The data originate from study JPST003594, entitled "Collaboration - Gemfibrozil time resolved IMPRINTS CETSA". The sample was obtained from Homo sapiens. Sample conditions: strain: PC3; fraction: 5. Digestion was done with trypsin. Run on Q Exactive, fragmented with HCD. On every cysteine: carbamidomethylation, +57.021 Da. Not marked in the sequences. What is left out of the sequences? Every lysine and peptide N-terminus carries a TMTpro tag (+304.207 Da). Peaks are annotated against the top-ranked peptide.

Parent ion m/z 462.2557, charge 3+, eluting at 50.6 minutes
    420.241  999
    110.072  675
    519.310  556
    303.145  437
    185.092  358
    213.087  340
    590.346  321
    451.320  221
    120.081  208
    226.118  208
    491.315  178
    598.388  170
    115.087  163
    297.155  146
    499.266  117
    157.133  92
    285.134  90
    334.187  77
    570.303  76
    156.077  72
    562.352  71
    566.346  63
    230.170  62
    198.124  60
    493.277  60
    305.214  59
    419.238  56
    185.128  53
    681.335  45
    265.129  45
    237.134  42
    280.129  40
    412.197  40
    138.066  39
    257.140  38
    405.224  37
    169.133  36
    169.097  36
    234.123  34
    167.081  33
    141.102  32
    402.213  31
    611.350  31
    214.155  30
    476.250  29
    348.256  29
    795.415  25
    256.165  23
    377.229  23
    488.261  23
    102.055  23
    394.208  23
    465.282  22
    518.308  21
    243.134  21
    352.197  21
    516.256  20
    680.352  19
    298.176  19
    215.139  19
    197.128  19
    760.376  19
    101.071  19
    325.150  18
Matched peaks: 303.145 is y2 +HF | 402.213 is y3 +V | 499.266 is y4 +P | 570.303 is y5 +A | 795.415 is y7 +PQ | 420.241 is b1 +D | 519.310 is b2 +V | 590.346 is b3 +A | 285.134 is y2-H2O | 681.335 is y6-NH3 | 491.315 is a2 | 562.352 is a3 | 141.102 is int(AP-CO) | 169.097 is int(AP) | 169.133 is int(PV-CO) | 197.128 is int(PV) | 198.124 is int(PQ-CO) | 226.118 is int(PQ) | 237.134 is int(VH) | 297.155 is int(APQ) | 334.187 is int(PVH) | 394.208 is int(PQAP) | 405.224 is int(APVH) | 493.277 is int(PQAPV) | 101.071 is immonium Q | 110.072 is immonium H | 120.081 is immonium F | 305.214 is tag ion
Proposed sequence: DVAPQAPVHF (0.99)
PTMs: only the fixed ones; Calculated mass: 1383.7471 Da; Mass error: -1.3 ppm; Intensity explained: 67%; Bonds covered: 7 of 9; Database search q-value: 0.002; Protein match: Adenosine 5'-monophosphoramidase HINT2 (HINT2, Q9BX68); Species: Homo sapiens; Measured neutral mass: 1383.745 Da; Order not shown by the fragments: P4-Q5, H9-F10